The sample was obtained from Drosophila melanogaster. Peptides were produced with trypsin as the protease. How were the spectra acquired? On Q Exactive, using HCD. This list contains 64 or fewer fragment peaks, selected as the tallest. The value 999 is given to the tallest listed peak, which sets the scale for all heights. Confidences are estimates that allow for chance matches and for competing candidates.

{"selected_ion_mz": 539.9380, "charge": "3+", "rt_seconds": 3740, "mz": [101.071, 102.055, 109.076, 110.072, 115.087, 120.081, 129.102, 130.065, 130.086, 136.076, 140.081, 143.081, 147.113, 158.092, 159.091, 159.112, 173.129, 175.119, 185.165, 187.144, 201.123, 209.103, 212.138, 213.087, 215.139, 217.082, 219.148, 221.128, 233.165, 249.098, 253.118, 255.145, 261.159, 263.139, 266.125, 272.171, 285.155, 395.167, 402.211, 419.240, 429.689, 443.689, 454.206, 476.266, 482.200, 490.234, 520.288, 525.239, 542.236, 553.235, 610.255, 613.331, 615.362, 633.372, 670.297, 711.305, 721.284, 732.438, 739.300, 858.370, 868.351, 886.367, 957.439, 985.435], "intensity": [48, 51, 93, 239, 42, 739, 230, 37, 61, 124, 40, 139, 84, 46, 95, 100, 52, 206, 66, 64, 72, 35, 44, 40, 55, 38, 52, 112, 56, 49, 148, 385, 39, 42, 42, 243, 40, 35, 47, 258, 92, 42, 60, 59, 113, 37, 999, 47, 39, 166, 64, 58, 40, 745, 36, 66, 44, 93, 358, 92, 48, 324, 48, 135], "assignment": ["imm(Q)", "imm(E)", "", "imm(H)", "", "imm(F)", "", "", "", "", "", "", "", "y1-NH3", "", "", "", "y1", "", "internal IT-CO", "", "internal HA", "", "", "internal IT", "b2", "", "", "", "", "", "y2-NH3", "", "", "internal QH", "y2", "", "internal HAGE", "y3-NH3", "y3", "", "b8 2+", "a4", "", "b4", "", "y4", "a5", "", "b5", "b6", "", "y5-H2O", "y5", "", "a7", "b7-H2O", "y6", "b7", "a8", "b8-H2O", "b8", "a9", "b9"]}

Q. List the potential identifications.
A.
#1 TDQHAGEFVITFPR | 0.99

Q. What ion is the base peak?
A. The peak at m/z 520.288 is assigned to y4, which represents the last 4 residues (TFPR), charge 1+.

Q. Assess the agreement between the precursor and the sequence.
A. We calculate m/z 539.9388, so the error is -1.6 ppm.

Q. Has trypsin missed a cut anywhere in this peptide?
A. It has none.